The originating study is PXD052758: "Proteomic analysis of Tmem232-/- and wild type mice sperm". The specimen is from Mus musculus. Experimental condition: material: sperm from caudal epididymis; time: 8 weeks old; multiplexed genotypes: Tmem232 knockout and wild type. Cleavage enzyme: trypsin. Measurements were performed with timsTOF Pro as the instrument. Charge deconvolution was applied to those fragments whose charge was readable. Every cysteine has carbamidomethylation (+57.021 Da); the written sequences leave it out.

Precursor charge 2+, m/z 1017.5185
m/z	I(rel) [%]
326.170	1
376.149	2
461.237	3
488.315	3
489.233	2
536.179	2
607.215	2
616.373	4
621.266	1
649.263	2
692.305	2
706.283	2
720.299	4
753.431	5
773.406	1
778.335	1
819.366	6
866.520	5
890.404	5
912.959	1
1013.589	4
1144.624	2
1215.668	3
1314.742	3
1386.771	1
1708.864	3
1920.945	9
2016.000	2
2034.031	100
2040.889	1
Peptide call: LPDYCAVAMFIHQLLSR - 0.99
Modified residues: only the fixed ones | Elemental formula: C92H144N24O24S2 | Error: -0.1 ppm | Share of listed intensity explained: 96% | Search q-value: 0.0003 | Protein match: Ectonucleoside triphosphate diphosphohydrolase 2 (Entpd2, O55026) | Protein positions: 395-411 | Measured neutral mass: 2033.022 Da
Annotation: 488.32 [y4+] | 616.37 [y5+] | 753.43 [y6+] | 866.52 [y7+] | 1013.59 [y8+] | 1144.62 [y9+] | 1215.67 [y10+] | 1314.74 [y11+] | 773.41 [y13++] | 1708.86 [y14+] | 1920.95 [y16+] | 326.17 [b3+] | 489.23 [b4+] | 649.26 [b5+] | 720.30 [b6+] | 819.37 [b7+] | 890.40 [b8+] | 461.24 [a4+] | 621.27 [a5+] | 692.31 [a6+] | 2034.03 [precursor+] | 376.15 [internal PDY] | 536.18 [internal PDYC] | 607.22 [internal PDYCA] | 706.28 [internal PDYCAV]